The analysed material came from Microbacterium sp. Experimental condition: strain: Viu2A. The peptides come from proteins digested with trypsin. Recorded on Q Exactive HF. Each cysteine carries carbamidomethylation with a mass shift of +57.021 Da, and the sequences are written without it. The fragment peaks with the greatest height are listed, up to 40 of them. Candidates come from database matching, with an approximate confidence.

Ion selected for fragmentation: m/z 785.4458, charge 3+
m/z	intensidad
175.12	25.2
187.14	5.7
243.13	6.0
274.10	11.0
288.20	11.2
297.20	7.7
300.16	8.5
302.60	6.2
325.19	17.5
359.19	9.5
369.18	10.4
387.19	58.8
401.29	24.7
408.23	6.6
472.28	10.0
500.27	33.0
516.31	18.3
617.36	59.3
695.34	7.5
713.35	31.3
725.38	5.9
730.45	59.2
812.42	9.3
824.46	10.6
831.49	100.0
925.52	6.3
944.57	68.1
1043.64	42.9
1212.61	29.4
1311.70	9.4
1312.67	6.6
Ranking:
* LSGEIPAGVTATDVVLTITDLLR (0.99)
Mods: none; Formula: C104H180N26O35; Monoisotopic mass: 2353.3104 Da; Precursor error: +2.2 ppm; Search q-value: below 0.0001; Observed mass: 2353.316 Da
Fragment annotation: 831.49 y7+; 944.57 y8+; 617.36 y5+; 730.45 y6+; 387.19 b4+; 1043.64 y9+; 500.27 b5+; 1212.61 b13+; 175.12 y1+; 401.29 y3+; 516.31 y4+; 325.19 int. PAGV; 288.20 y2+; 274.10 int. SGE; 824.46 b9+; 369.18 b4-H2O+; 472.28 a5+; 359.19 a4+; 1311.70 b14+; 300.16 int. GEI; 243.13 int. EI; 725.38 b8+